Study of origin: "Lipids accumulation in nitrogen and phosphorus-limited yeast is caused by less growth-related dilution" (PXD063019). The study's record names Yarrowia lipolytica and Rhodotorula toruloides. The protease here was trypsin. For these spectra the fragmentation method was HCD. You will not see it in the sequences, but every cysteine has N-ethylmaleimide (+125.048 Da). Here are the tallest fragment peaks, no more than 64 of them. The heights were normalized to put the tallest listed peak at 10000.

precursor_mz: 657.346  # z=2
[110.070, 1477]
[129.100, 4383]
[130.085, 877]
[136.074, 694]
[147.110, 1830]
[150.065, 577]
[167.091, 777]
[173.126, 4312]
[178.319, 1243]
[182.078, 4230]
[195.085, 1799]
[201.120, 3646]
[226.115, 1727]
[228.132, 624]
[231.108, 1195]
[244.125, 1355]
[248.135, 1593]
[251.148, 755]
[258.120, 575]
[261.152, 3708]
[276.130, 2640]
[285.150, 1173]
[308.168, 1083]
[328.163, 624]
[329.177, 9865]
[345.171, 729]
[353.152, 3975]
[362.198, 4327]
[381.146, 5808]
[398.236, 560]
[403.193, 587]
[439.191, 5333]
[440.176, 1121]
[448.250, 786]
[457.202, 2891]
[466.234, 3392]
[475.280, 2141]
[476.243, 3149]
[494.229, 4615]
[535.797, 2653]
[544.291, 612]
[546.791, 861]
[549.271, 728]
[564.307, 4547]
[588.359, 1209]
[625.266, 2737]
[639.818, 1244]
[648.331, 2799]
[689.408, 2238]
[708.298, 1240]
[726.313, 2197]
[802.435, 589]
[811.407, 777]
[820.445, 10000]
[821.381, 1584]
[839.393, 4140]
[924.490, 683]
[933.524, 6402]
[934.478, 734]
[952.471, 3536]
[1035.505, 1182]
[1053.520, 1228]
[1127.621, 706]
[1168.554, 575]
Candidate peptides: {"GEGHIMTLLTNK": 0.99}
Modifications: none
Chemical formula: C56H96N16O18S
Theoretical neutral mass: 1312.6809 Da
Matched intensity: 69%
Bonds covered: 10 of 11
Observed mass: 1312.677 Da
Stretches of unproven order: G1-E2
Peak identities: {"H immonium": 110.070, "y1-H2O": 129.100, "y1-NH3": 130.085, "y1": 147.110, "GH-CO internal": 167.091, "GH internal": 195.085, "y2-NH3": 244.125, "HI internal": 251.148, "y2": 261.152, "GHI internal": 308.168, "LTN internal": 329.177, "y3-NH3": 345.171, "a4": 353.152, "y3": 362.198, "b4": 381.146, "a5": 466.234, "y4": 475.280, "b5": 494.229, "y9(2+)": 535.797, "y10(2+)": 564.307, "y5": 588.359, "b6": 625.266, "prec-H2O(2+)": 648.331, "y6": 689.408, "b7-H2O": 708.298, "b7": 726.313, "y7-H2O": 802.435, "y7": 820.445, "b8-H2O": 821.381, "b8": 839.393, "a9": 924.490, "y8": 933.524, "b9": 952.471, "b10-H2O": 1035.505, "b10": 1053.520}